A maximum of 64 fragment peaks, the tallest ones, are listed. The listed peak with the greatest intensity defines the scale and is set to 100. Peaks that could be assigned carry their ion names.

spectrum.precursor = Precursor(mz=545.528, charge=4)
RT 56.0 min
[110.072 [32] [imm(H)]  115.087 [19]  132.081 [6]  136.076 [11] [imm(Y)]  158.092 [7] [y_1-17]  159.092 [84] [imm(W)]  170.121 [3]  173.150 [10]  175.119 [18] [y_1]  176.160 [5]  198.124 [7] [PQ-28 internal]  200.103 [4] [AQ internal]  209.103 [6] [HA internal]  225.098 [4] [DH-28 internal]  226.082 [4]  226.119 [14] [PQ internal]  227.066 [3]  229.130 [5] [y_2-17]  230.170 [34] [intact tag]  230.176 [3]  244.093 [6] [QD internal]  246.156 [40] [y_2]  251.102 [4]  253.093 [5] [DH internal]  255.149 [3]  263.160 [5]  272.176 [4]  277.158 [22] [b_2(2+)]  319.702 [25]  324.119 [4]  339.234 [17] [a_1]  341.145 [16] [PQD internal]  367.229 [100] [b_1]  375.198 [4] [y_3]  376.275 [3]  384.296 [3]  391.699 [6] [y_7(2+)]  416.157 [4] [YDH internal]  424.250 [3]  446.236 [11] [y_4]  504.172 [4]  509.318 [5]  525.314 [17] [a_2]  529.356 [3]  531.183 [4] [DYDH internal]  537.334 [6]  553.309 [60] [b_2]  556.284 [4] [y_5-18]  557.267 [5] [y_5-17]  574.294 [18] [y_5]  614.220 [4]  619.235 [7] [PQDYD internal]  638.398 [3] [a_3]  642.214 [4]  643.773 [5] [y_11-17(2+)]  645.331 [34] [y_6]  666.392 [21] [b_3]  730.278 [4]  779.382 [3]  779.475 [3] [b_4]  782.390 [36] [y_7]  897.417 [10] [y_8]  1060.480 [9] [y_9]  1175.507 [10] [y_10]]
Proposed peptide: (tmt)-HWILPQDYDHAQAEAR
Certainty: 99%
Mods: a TMT 6/10/11-plex tag on the N-terminus; Formula: C95[13C]4H144N27[15N]O28; Calculated mass: 2178.0809 Da; Cleavages seen: 14 of 15; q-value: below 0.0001; Organism: Homo sapiens; Precursor neutral mass: 2178.083 Da; Order not fixed by the main ion series: P5-Q6

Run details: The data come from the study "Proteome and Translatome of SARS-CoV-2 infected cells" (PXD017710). Species: Homo sapiens. The digestion used trypsin. MS2 spectra: HCD, acquired on Q Exactive HF.